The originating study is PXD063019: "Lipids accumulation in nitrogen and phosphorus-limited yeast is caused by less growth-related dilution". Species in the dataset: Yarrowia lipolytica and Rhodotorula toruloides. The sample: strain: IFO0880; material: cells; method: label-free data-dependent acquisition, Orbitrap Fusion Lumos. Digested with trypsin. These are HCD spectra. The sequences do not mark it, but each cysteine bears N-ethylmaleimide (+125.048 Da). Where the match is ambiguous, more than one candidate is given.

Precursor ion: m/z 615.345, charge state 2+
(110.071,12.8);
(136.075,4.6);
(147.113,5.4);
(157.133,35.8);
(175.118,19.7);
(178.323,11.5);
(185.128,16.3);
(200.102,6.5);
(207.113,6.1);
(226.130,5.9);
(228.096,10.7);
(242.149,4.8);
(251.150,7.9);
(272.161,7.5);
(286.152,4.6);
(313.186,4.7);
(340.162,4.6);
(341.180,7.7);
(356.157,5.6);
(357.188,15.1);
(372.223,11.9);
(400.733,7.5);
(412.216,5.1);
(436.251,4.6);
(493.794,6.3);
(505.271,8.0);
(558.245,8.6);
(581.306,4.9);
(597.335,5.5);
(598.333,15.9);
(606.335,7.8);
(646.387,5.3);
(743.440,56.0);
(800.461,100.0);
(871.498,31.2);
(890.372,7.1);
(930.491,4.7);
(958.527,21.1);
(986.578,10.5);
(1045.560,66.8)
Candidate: ALSSAGPSSLALR
Estimated confidence: 99%
Competing matches: none
Modifications: none
Formula: C52H92N16O18
Theoretical neutral mass: 1228.6776 Da
Annotation: 157.133 a2, 175.118 y1, 185.128 b2, 272.161 b3, 341.180 b4-18, 372.223 y7(2+), 400.733 y8(2+), 412.216 b5-18, 436.251 y9(2+), 606.335 prec-18(2+), 646.387 y6, 743.440 y7, 800.461 y8, 871.498 y9, 958.527 y10, 1045.560 y11